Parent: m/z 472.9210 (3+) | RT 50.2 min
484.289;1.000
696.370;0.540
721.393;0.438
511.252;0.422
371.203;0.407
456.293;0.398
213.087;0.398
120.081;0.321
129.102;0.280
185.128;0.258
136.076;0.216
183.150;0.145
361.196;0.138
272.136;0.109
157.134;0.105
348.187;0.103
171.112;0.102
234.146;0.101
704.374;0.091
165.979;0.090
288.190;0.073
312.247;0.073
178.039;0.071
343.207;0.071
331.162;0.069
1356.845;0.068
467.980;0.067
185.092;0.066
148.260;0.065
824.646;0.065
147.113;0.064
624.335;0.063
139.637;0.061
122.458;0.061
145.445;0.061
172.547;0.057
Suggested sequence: RDVLPDPLYNSK
Confidence: confident
Modified residues: none
Elemental formula: C63H101N17O20
Theoretical neutral mass: 1415.7409 Da
Bond coverage: 9 of 11
Protein: Small ribosomal subunit protein uS7 (rpsG, A0A0D7XKA8)
Assignments:
129.102,y1-H2O
136.076,Imm-Y
147.113,y1
185.092,internal-PD-CO
213.087,internal-PD
234.146,y2
272.136,b2
331.162,y3-NH3
343.207,a3
348.187,y3
361.196,y6^2+
371.203,b3
456.293,a4
484.289,b4
511.252,y4
624.335,y5
696.370,b6
721.393,y6

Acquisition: In terms of species, the sample is from Bacillus amyloliquefaciens. Sample details: strain: Ba168 (CGMCC 6462); material: culture supernatant proteins; medium: inorganic nitrogen medium (glucose, ammonium sulfate); time: 72 h; extract: ammonium sulfate precipitate, tryptic digest. Digestion protease: trypsin. Which instrument? Q Exactive.